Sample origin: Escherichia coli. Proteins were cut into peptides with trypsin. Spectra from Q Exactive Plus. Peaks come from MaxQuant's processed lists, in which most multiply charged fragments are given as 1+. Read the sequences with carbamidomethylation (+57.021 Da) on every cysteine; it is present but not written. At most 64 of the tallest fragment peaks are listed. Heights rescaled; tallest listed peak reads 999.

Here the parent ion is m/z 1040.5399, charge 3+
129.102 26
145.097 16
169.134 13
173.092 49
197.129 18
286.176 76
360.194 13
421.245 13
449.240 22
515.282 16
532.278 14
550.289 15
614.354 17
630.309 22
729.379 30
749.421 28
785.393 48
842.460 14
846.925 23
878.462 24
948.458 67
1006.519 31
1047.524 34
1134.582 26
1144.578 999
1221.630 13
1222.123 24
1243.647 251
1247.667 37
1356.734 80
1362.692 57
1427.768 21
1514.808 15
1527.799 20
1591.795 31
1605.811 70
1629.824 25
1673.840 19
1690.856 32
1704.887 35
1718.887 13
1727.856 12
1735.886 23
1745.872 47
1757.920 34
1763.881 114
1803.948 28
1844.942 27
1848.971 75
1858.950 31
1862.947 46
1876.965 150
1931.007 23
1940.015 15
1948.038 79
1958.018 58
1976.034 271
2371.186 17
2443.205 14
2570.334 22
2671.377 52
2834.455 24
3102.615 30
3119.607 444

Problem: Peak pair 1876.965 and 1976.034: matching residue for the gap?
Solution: gap=99.069; residue=valine (V); residue mass=99.068

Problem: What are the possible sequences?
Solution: TALYTKAEQQLDKDSAIVPVYYYVNAR - secure

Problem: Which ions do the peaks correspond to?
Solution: 785.393: y6 | 948.458: y7 | 1047.524: y8 | 1144.578: y9 | 1243.647: y10 | 1356.734: y11 | 1427.768: y12 | 1514.808: y13 | 1629.824: y14 | 1757.920: y15 | 2371.186: y20 | 2570.334: y22 | 2671.377: y23 | 2834.455: y24 | 173.092: b2 | 286.176: b3 | 449.240: b4 | 550.289: b5 | 749.421: b7 | 878.462: b8 | 1006.519: b9 | 1134.582: b10 | 1247.667: b11 | 1362.692: b12 | 1605.811: b14 | 846.925: b15++ | 1763.881: b16 | 1876.965: b17 | 1976.034: b18 | 532.278: b5-H2O | 1745.872: b16-H2O | 1858.950: b17-H2O | 1958.018: b18-H2O | 145.097: a2 | 421.245: a4 | 1735.886: a16 | 1848.971: a17 | 1948.038: a18 | 3119.607: precursor | 169.134: int. VP-CO | 197.129: int. VP | 360.194: int. PVY

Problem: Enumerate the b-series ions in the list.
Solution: b2, b3, b4, b5, b7, b8, b9, b10, b11, b12, b14, b15, b16, b17 and b18.